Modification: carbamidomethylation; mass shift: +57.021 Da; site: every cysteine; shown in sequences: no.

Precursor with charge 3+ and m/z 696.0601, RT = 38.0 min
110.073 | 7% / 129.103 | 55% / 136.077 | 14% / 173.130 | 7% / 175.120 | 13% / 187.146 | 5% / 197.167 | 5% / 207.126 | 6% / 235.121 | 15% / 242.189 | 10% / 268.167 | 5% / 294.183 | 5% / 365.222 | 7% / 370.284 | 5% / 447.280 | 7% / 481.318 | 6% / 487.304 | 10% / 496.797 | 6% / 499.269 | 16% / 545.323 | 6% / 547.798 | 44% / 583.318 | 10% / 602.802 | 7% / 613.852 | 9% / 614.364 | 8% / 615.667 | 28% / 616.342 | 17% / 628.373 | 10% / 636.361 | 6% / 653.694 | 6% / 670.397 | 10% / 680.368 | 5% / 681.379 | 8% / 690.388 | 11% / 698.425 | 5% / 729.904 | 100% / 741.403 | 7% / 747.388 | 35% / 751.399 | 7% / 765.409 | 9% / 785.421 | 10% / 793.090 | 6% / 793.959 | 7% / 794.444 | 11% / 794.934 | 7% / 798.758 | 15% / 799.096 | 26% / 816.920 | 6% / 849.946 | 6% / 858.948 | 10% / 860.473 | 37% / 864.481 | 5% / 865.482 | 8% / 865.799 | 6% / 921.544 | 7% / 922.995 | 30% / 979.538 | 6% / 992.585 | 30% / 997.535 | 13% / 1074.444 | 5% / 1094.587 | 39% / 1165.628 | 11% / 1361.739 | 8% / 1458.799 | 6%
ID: KIKEEPPVAPHLMEQLAR
Conf.: 0.99
Formula: C93H156N26O26S; Monoisotopic mass: 2085.1405 Da; Mass error: +8.6 ppm; Matched intensity: 71%; Bonds covered: 13 of 17; Protein's organism: Homo sapiens; Observed mass: 2085.158 Da
Fragment annotation:
110.073 | 7% [imm H] / 129.103 | 55% [unassigned] / 136.077 | 14% [unassigned] / 173.130 | 7% [unassigned] / 175.120 | 13% [y_1] / 187.146 | 5% [unassigned] / 197.167 | 5% [unassigned] / 207.126 | 6% [internal-PH-CO] / 235.121 | 15% [internal-PH] / 242.189 | 10% [b_2] / 268.167 | 5% [internal-PVA] / 294.183 | 5% [internal-PPV] / 365.222 | 7% [internal-PPVA] / 370.284 | 5% [b_3] / 447.280 | 7% [unassigned] / 481.318 | 6% [b_4-H2O] / 487.304 | 10% [y_4] / 496.797 | 6% [b_9^2] / 499.269 | 16% [y_8^2] / 545.323 | 6% [b_10^2] / 547.798 | 44% [y_9^2] / 583.318 | 10% [y_10^2] / 602.802 | 7% [unassigned] / 613.852 | 9% [b_11^2] / 614.364 | 8% [unassigned] / 615.667 | 28% [y_16^3] / 616.342 | 17% [y_5] / 628.373 | 10% [b_5] / 636.361 | 6% [unassigned] / 653.694 | 6% [unassigned] / 670.397 | 10% [b_12^2] / 680.368 | 5% [unassigned] / 681.379 | 8% [y_12^2] / 690.388 | 11% [parent-NH3^3] / 698.425 | 5% [unassigned] / 729.904 | 100% [y_13^2] / 741.403 | 7% [unassigned] / 747.388 | 35% [y_6] / 751.399 | 7% [unassigned] / 765.409 | 9% [unassigned] / 785.421 | 10% [y_14-H2O^2] / 793.090 | 6% [unassigned] / 793.959 | 7% [unassigned] / 794.444 | 11% [unassigned] / 794.934 | 7% [unassigned] / 798.758 | 15% [unassigned] / 799.096 | 26% [unassigned] / 816.920 | 6% [unassigned] / 849.946 | 6% [y_15-H2O^2] / 858.948 | 10% [y_15^2] / 860.473 | 37% [y_7] / 864.481 | 5% [unassigned] / 865.482 | 8% [unassigned] / 865.799 | 6% [unassigned] / 921.544 | 7% [b_8] / 922.995 | 30% [y_16^2] / 979.538 | 6% [y_17^2] / 992.585 | 30% [b_9] / 997.535 | 13% [y_8] / 1074.444 | 5% [unassigned] / 1094.587 | 39% [y_9] / 1165.628 | 11% [y_10] / 1361.739 | 8% [y_12] / 1458.799 | 6% [y_13]

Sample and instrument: The material is from Homo sapiens. Fragment ions were generated by HCD.